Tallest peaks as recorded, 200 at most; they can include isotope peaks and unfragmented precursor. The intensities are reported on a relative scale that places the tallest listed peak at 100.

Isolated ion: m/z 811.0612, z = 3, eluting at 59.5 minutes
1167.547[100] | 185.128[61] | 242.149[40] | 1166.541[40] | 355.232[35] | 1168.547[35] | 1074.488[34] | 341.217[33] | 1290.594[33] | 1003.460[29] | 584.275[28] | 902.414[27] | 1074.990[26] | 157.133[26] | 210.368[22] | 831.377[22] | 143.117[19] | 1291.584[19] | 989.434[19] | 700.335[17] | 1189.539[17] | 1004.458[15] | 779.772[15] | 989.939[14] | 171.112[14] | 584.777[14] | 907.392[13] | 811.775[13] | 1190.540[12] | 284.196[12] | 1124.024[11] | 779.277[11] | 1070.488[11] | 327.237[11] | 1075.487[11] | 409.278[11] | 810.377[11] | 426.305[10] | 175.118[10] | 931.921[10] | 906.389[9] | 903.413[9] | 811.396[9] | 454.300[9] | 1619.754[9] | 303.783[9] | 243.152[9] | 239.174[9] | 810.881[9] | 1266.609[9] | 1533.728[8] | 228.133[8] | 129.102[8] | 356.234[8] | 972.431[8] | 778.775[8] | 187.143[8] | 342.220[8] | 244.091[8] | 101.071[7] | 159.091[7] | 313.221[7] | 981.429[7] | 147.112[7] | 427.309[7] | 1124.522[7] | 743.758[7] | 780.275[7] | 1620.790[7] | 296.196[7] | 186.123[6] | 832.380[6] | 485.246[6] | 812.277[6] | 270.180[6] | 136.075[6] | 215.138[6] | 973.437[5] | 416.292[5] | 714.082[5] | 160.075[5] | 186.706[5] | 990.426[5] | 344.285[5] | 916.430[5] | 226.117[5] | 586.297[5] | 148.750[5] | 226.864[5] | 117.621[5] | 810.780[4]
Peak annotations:
y1	175.118
y3	485.246
y4	586.297
y5	700.335
y6	831.377
y7	902.414
y8	1003.460
y9	1189.539
y10	1290.594
y13	1619.754
y15 2+	931.921
y16 2+	989.434
y18 2+	1074.488
y19 2+	1124.024
b2	185.128
b3	284.196
b4	341.217
b5	454.300
a2	157.133
a4	313.221
a5	426.305
int. AV-CO	143.117
int. AV	171.112
int. AVG	228.133
int. NE	244.091
int. VGI	270.180
Y immonium	136.075
W immonium	159.091
b4 iso1	342.220
y6 iso1	832.380
y7 iso1	903.413
y16 2+ iso1	989.939
y8 iso1	1004.458
y18 2+ iso1	1074.990
y18 2+ iso2	1075.487
y19 2+ iso1	1124.522
y9 iso1	1190.540
Rank 1: IAVGIDNESGK[Carbamidomethyl]TWTAMNTYFR - 70%

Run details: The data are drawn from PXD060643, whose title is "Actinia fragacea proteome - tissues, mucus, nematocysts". In terms of species, the sample is from Actinia fragacea. Protease for the digest: trypsin. The spectra come from Q Exactive HF, and fragmentation was by HCD.